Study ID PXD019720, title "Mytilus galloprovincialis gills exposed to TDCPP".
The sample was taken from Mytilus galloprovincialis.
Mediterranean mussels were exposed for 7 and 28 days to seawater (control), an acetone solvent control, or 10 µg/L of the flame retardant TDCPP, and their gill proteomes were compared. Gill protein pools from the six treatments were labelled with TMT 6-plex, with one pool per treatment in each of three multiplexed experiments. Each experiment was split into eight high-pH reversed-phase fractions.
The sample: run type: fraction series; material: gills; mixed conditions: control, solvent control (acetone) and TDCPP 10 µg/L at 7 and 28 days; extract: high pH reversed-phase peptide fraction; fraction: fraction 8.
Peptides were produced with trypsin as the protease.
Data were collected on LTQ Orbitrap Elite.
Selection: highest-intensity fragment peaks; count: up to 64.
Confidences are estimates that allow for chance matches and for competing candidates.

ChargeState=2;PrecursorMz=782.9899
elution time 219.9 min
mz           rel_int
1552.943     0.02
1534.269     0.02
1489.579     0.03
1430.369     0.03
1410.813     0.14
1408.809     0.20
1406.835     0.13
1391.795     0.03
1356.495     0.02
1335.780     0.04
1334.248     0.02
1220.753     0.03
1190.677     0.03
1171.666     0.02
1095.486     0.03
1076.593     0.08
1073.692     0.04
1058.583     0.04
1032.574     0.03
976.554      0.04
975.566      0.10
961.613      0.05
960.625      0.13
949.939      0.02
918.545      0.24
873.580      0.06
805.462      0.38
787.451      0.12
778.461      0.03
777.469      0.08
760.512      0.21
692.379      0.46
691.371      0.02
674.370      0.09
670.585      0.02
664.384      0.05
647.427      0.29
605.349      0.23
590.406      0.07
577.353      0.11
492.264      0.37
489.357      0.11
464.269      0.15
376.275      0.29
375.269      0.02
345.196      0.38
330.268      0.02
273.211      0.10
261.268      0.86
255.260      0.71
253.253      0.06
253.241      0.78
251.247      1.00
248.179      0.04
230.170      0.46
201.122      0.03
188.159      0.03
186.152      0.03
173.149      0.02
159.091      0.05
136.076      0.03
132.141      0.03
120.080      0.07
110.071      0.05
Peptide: [TMT6plex]-DFLSLLGTLK[TMT6plex]
Conf.: 99%
Modified residues: a TMT 6/10/11-plex tag on the N-terminus and a TMT 6/10/11-plex tag on K10
Chemical formula: C68[13C]8H127N13[15N]2O19
Theoretical neutral mass: 1563.9642 Da
Matched intensity: 47%
Backbone bonds with an ion: 9 of 9
Protein match: EF-hand domain-containing protein (MGAL_10B044847, A0A8B6BEK1)
Identified fragments: y1 376.275, y2 489.357, y3 590.406, y4 647.427, y5 760.512, y7 960.625, b1 345.196, b2 492.264, b3 605.349, b4 692.379, b5 805.462, b6 918.545, b7 975.566, b4-H2O 674.370, b5-H2O 787.451, a2 464.269, a3 577.353, a4 664.384, a5 777.469, internal-LS 201.122, F immonium 120.080, whole tag 230.170